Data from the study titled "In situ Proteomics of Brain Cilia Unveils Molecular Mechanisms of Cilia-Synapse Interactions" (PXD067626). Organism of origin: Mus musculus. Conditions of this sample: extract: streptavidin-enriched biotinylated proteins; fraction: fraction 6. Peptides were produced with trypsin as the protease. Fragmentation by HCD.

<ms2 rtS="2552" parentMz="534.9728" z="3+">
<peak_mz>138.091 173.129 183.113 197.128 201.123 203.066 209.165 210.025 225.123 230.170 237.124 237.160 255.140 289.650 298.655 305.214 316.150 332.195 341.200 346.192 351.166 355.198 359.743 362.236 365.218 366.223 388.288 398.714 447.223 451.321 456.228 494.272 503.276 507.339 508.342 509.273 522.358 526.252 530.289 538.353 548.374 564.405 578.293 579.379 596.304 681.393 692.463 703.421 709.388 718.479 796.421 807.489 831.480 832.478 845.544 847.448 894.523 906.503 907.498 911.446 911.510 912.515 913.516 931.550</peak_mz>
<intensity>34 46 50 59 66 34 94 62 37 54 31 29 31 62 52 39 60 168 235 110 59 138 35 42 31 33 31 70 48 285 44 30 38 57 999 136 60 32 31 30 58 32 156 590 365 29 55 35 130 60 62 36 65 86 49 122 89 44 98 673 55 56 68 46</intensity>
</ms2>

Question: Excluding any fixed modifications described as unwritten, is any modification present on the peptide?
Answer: The answer is yes: a TMTpro tag on the N-terminus, oxidation on M2 and a TMTpro tag on K10.

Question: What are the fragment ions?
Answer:
- y1 +K[+304.2071], 451.321
- y2 +G, 508.342
- y3 +A, 579.379
- y4 +L, 692.463
- y5 +D, 807.489
- y6 +S, 894.523
- b1 +[+304.2071]-G, 362.236
- b2 +M[+15.9949], 509.273
- b3 +S, 596.304
- b4 +I, 709.388
- b5 +S, 796.421
- b6 +D, 911.446
- b3-H2O, 578.293
- b6-CH4SO, 847.448
- a4, 681.393
- int(SI-CO), 173.129
- int(SI-H2O), 183.113
- int(SI), 201.123
- int(SD), 203.066
- int(ISD), 316.150
- tag ion, 305.214

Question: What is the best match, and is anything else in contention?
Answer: [+304.2071]-GM[+15.9949]SISDLAGK[+304.2071] - 0.99

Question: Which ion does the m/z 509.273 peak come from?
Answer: Assignment for m/z 509.273: b2, i.e. the first 2 residues (GM), charge 1+.

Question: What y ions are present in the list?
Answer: y1, y2, y3, y4, y5 and y6.

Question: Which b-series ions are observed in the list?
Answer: b1, b2, b3, b4, b5 and b6.